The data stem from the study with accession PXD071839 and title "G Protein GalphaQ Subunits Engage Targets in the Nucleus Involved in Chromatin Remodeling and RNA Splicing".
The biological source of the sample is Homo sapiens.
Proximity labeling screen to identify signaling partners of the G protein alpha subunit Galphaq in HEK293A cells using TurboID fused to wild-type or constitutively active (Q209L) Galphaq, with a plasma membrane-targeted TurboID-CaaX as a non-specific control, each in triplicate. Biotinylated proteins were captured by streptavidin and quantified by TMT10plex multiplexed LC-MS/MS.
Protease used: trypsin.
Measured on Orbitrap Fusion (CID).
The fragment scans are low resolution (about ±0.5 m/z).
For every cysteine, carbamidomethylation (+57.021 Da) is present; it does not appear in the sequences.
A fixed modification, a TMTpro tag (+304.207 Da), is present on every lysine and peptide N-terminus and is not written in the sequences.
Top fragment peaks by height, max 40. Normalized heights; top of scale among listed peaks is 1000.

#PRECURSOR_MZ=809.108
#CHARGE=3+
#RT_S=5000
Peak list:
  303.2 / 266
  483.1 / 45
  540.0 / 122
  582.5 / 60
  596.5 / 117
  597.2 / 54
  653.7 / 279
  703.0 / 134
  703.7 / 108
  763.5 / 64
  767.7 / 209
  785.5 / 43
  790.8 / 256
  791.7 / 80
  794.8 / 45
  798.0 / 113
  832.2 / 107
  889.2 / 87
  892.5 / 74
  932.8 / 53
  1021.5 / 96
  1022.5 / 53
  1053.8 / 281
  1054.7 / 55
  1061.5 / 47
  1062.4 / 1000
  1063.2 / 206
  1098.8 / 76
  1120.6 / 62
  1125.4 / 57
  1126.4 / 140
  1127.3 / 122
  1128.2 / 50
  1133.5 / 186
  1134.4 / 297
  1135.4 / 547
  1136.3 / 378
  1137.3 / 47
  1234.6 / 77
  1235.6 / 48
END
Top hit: KINNLNVEENSSGDQR [99%]
PTMs: only the fixed ones
Matched intensity: 49%
Cleavages seen: 11 of 15
Protein match: Melanoma-associated antigen D1 (MAGED1, Q9Y5V3)
Protein positions: 251-266
Species: Homo sapiens
Precursor neutral mass: 2424.302 Da
Residues the ladder does not order: K1-N3, S12-D14
Annotated peaks: 303.2 is y2, 763.5 is y7, 892.5 is y8, 1021.5 is y9, 1120.6 is y10, 1234.6 is y11, 483.1 is b3++, 540.0 is b4++, 596.5 is b5++, 653.7 is b6++, 703.0 is b7++, 767.7 is b8++, 832.2 is b9++, 889.2 is b10++, 932.8 is b11++, 1062.4 is b14++, 1126.4 is b15++, 1022.5 is y9 iso1, 1235.6 is y11 iso1